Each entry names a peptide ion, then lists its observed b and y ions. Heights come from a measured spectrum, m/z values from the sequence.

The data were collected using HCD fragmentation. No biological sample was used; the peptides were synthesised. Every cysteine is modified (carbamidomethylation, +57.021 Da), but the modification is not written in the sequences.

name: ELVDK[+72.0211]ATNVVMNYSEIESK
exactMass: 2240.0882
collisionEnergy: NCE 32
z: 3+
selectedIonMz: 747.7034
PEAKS
(147.113 30) [y1] (234.145 43) [y2] (243.134 30) [b2] (329.176 3) [b5 2+] (342.202 11) [b3]
(363.187 28) [y3] (364.695 1) [b6 2+] (415.219 14) [b7 2+] (428.208 5) [y7 2+] (457.229 4) [b4]
(472.240 12) [b8 2+] (476.271 33) [y4] (485.230 1) [y8 2+] (521.774 9) [b9 2+] (550.750 5) [y9 2+]
(571.309 2) [b10 2+] (605.314 16) [y5] (649.818 1) [y11 2+] (657.345 20) [b5] (692.346 65) [y6]
(728.383 22) [b6] (775.382 1) [b13 2+] (818.898 1) [b14 2+] (829.430 7) [b7] (855.409 37) [y7]
(943.473 46) [b8] (969.452 77) [y8] (1004.483 1) [b17 2+] (1042.542 59) [b9] (1100.493 100) [y9]
(1141.610 9) [b10] (1199.561 34) [y10] (1298.630 4) [y11] (1412.673 3) [y12] (1513.720 1) [y13]
(1584.757 2) [y14]

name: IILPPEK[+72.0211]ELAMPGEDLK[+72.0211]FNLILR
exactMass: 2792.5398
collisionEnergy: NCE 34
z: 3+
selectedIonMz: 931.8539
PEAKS
(175.119 32) [y1] (227.175 54) [b2] (288.203 27) [y2] (340.259 7) [b3] (401.287 19) [y3]
(488.303 3) [y7 2+] (496.787 2) [b8 2+] (514.371 10) [y4] (628.414 34) [y5] (743.917 39) [y12 2+]
(775.482 93) [y6] (809.437 14) [y13 2+] (863.524 6) [b7] (975.599 66) [y7] (992.566 25) [b8]
(1083.574 4) [b18 2+] (1088.683 33) [y8] (1105.650 7) [b9] (1176.688 22) [b10] (1203.710 34) [y9]
(1227.651 8) [y20 2+] (1307.728 10) [b11] (1332.752 10) [y10] (1389.774 31) [y11] (1486.826 100) [y12]
(1617.867 7) [y13] (1688.904 4) [y14]

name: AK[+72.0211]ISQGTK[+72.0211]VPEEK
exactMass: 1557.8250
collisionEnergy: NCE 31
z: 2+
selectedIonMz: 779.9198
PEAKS
(147.113 4) [y1] (272.160 95) [b2] (276.155 13) [y2] (329.182 2) [b6 2+] (385.245 23) [b3]
(405.198 2) [y3] (472.277 4) [b4] (480.256 1) [y8 2+] (502.251 100) [y4] (529.298 1) [b9 2+]
(587.801 1) [y10 2+] (600.335 1) [b5] (601.319 10) [y5] (644.343 1) [y11 2+] (657.357 2) [b6]
(744.401 1) [y12 2+] (758.404 2) [b7] (801.435 4) [y6] (902.483 3) [y7] (958.520 2) [b8]
(959.504 18) [y8] (1057.589 1) [b9] (1087.563 5) [y9] (1174.595 22) [y10] (1283.684 1) [b11]
(1287.679 12) [y11]

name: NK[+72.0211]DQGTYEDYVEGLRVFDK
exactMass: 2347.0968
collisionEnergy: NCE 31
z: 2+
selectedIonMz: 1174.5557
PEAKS
(147.113 22) [y1] (262.140 16) [y2] (315.166 100) [b2] (409.208 21) [y3] (430.193 48) [b3]
(508.277 12) [y4] (558.252 17) [b4] (562.231 3) [b9 2+] (615.273 15) [b5] (664.378 27) [y5]
(716.321 19) [b6] (777.462 3) [y6] (834.483 29) [y7] (867.423 3) [y14 2+] (879.384 2) [b7]
(959.963 24) [y16 2+] (963.526 18) [y8] (1008.427 7) [b8] (1017.476 22) [y17 2+] (1062.594 29) [y9]
(1101.503 18) [b18 2+] (1117.534 14) [y18 2+] (1123.454 22) [b9] (1225.658 44) [y10] (1340.684 20) [y11]
(1469.727 14) [y12] (1514.628 2) [b12] (1632.790 14) [y13] (1733.838 8) [y14] (1790.859 10) [y15]
(1918.918 4) [y16] (1939.903 1) [b16]

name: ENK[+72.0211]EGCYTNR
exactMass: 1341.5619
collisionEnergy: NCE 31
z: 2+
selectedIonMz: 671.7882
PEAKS
(175.119 100) [y1] (244.093 27) [b2] (289.162 42) [y2] (390.210 70) [y3] (444.209 57) [b3]
(553.273 75) [y4] (573.251 7) [b4] (770.325 42) [y6]

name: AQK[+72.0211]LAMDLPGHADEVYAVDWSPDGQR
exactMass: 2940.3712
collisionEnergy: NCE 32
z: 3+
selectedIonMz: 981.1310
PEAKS
(175.119 44) [y1] (200.103 27) [b2] (303.178 2) [y2] (330.159 13) [y6 2+] (360.199 44) [y3]
(400.219 100) [b3] (513.303 19) [b4] (572.279 34) [y5] (584.340 18) [b5] (647.297 7) [y11 2+]
(659.311 53) [y6] (696.831 1) [y12 2+] (715.381 9) [b6] (761.352 5) [y13 2+] (775.369 4) [b14 2+]
(824.904 2) [b15 2+] (830.408 4) [b7] (845.390 57) [y7] (906.435 5) [b16 2+] (922.914 11) [y16 2+]
(941.954 4) [b17 2+] (943.492 10) [b8] (951.424 7) [y17 2+] (960.417 60) [y8] (999.951 45) [y18 2+]
(1056.493 17) [y19 2+] (1059.485 25) [y9] (1097.566 1) [b10] (1130.522 36) [y10] (1179.526 22) [y21 2+]
(1185.557 3) [b21 2+] (1215.045 15) [y22 2+] (1234.625 1) [b11] (1271.587 3) [y23 2+] (1291.597 5) [b23 2+]
(1293.586 19) [y11] (1371.645 16) [y24 2+] (1392.654 3) [y12] (1521.697 1) [y13] (1549.732 3) [b14]
(1636.724 4) [y14] (1648.800 5) [b15] (1707.761 1) [y15] (1844.820 1) [y16] (1998.894 4) [y18]

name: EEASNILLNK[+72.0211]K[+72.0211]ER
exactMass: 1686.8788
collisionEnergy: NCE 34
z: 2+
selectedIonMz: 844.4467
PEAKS
(175.119 29) [y1] (259.092 15) [b2] (304.162 7) [y2] (330.130 6) [b3] (504.278 12) [y3]
(531.205 2) [b5] (644.289 5) [b6] (704.394 11) [y4] (818.437 41) [y5] (931.521 60) [y6]
(1044.605 100) [y7] (1157.689 21) [y8] (1271.732 18) [y9] (1358.764 15) [y10] (1429.801 6) [y11]

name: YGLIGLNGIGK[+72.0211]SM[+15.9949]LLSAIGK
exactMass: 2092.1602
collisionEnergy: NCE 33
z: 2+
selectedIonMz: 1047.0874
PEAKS
(147.113 12) [y1] (204.134 67) [y2] (221.092 62) [b2] (317.218 38) [y3] (334.176 100) [b3]
(388.255 31) [y4] (447.260 10) [b4] (475.287 63) [y5] (504.282 32) [b5] (588.372 25) [y6]
(617.366 8) [b6] (701.456 14) [y7] (731.409 4) [b7] (753.405 3) [b14 2+] (788.430 9) [b8]
(848.491 8) [y8] (901.514 5) [b9] (935.523 27) [y9] (958.536 3) [b10] (1135.639 8) [y10]
(1158.652 3) [b11] (1192.661 64) [y11] (1245.684 2) [b12] (1305.745 9) [y12] (1362.766 24) [y13]
(1392.719 3) [b13] (1476.809 21) [y14] (1589.893 3) [y15] (1646.915 18) [y16] (1759.999 2) [y17]

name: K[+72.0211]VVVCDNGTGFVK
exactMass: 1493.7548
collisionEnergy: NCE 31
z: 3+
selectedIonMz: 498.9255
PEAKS
(147.113 57) [y1] (197.128 27) [y3 2+] (246.181 32) [y2] (300.192 70) [b2] (393.250 5) [y3]
(399.260 100) [b3] (450.271 49) [y4] (472.729 4) [b8 2+] (498.329 44) [b4] (548.758 3) [y10 2+]
(551.319 20) [y5] (608.340 34) [y6] (647.827 11) [y12 2+] (722.383 13) [y7] (773.386 4) [b6]
(837.410 13) [y8] (1096.509 3) [y10]

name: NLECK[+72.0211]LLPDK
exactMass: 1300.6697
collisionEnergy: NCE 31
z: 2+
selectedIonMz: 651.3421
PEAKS
(147.113 30) [y1] (228.134 34) [b2] (262.140 16) [y2] (357.177 16) [b3] (359.193 100) [y3]
(393.242 2) [y6 2+] (415.707 2) [b6 2+] (472.277 19) [y4] (517.208 4) [b4] (585.361 10) [y5]
(717.324 3) [b5] (785.477 5) [y6] (1074.550 2) [y8]

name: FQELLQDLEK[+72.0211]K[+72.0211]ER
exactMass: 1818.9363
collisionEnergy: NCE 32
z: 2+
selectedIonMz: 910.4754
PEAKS
(175.119 32) [y1] (276.134 90) [b2] (304.162 19) [y2] (405.177 63) [b3] (504.278 26) [y3]
(518.261 31) [b4] (531.277 16) [y7 2+] (595.307 17) [y8 2+] (631.345 17) [b5] (704.394 18) [y4]
(833.436 41) [y5] (874.430 1) [b7] (946.520 32) [y6] (987.515 5) [b8] (1061.547 62) [y7]
(1116.557 5) [b9] (1189.606 100) [y8] (1302.690 50) [y9] (1415.774 17) [y10] (1544.817 50) [y11]

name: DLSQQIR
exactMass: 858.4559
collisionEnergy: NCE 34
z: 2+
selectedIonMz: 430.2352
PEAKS
(175.119 42) [y1] (229.118 11) [b2] (272.664 1) [y4 2+] (288.203 10) [y2] (316.150 1) [b3]
(316.180 1) [y5 2+] (416.262 18) [y3] (544.320 18) [y4] (631.352 100) [y5] (744.436 1) [y6]

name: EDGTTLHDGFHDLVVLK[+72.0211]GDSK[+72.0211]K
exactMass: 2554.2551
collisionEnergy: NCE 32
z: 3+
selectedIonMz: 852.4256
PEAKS
(147.113 28) [y1] (245.077 9) [b2] (347.229 15) [y2] (403.146 8) [b4] (403.716 7) [y6 2+]
(434.261 36) [y3] (460.258 8) [y7 2+] (504.194 4) [b5] (509.793 3) [y8 2+] (549.288 11) [y4]
(605.760 4) [b11 2+] (606.309 66) [y5] (617.278 4) [b6] (663.273 100) [b12 2+] (719.815 57) [b13 2+]
(741.912 2) [y12 2+] (769.350 59) [b14 2+] (806.425 62) [y6] (815.446 6) [y13 2+] (818.884 5) [b15 2+]
(869.364 1) [b8] (875.426 8) [b16 2+] (901.470 9) [y15 2+] (919.509 54) [y7] (970.000 47) [y16 2+]
(975.484 21) [b17 2+] (1018.578 69) [y8] (1026.542 8) [y17 2+] (1061.508 2) [b19 2+] (1073.453 5) [b10]
(1077.066 9) [y18 2+] (1117.646 33) [y9] (1156.100 3) [y20 2+] (1205.082 3) [b21 2+] (1213.614 2) [y21 2+]
(1230.730 11) [y10] (1325.539 7) [b12] (1345.757 6) [y11] (1438.623 2) [b13] (1537.692 4) [b14]
(1636.760 8) [b15] (1686.906 2) [y14] (1749.844 1) [b16]

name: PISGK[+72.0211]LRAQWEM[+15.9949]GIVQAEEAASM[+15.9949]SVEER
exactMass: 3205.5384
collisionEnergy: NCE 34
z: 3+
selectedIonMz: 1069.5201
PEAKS
(175.119 81) [y1] (211.144 21) [b2] (217.106 100) [y3 2+] (298.176 26) [b3] (304.162 15) [y2]
(355.198 62) [b4] (555.314 27) [b5] (668.398 18) [b6] (1338.716 22) [b11]